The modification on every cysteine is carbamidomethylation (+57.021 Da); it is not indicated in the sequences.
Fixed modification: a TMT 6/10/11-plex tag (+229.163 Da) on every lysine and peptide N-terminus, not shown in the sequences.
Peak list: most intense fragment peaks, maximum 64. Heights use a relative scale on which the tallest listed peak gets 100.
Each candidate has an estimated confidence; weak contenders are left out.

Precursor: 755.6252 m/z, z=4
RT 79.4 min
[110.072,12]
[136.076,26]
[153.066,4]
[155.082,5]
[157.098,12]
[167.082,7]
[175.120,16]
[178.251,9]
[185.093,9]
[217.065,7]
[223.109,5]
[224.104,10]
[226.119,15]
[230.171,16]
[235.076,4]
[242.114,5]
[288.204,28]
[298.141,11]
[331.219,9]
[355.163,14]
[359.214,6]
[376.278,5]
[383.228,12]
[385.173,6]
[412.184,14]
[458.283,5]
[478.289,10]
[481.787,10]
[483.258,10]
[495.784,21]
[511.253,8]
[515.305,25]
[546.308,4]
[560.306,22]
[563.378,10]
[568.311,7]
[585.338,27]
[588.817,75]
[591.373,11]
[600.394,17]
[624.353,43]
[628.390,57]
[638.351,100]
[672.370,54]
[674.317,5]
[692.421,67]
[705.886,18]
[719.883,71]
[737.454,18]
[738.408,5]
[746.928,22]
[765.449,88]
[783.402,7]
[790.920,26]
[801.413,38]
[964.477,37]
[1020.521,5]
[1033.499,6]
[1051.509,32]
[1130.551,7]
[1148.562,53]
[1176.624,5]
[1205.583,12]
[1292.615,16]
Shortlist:
1) EVGIHPQEGVYAAM(+15.99)SGPSYESPAEIR - 0.99
Modifications: oxidation on M14
Molecular formula: C129[13C]4H204N33[15N]O44S
Matched intensity: 82%
Bonds covered: 21 of 25
Species: Desulfitobacterium hafniense
Measured neutral mass: 3018.472 Da
Residues whose order the peaks leave open: P6-Q7, P22-E24
Fragment matches: 175.120 is y1 | 288.204 is y2 | 585.338 is y5 | 672.370 is y6 | 801.413 is y7 | 964.477 is y8 | 1051.509 is y9 | 1148.562 is y10 | 1205.583 is y11 | 1292.615 is y12 | 359.214 is b1 | 458.283 is b2 | 515.305 is b3 | 628.390 is b4 | 765.449 is b5 | 383.228 is b5++ | 495.784 is b7++ | 560.306 is b8++ | 1176.624 is b9 | 588.817 is b9++ | 638.351 is b10++ | 719.883 is b11++ | 790.920 is b13++ | 568.311 is y5-NH3 | 783.402 is y7-H2O | 1033.499 is y9-H2O | 1130.551 is y10-H2O | 331.219 is a1 | 600.394 is a4 | 737.454 is a5 | 155.082 is internal-GP | 157.098 is internal-VG | 167.082 is internal-PS-H2O | 185.093 is internal-PS | 217.065 is internal-M(+15.99)S-H2O | 224.104 is internal-SGP-H2O | 226.119 is internal-PQ | 235.076 is internal-M(+15.99)S | 242.114 is internal-SGP | 298.141 is internal-PAE | 355.163 is internal-PQE | 385.173 is internal-ESPA | 412.184 is internal-PQEG | 511.253 is internal-PQEGV | 674.317 is internal-PQEGVY | 110.072 is imm H | 136.076 is imm Y | 230.171 is tag ion

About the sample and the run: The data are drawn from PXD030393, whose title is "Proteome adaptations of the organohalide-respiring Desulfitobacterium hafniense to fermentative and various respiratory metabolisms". Derived from Desulfitobacterium hafniense DCB-2. Conditions of this sample: strain: DCB-2; material: cells; extract: OFF-Gel peptide fraction; fraction: 02. Digest: trypsin. Instrument = Orbitrap Fusion Lumos; fragmentation = HCD.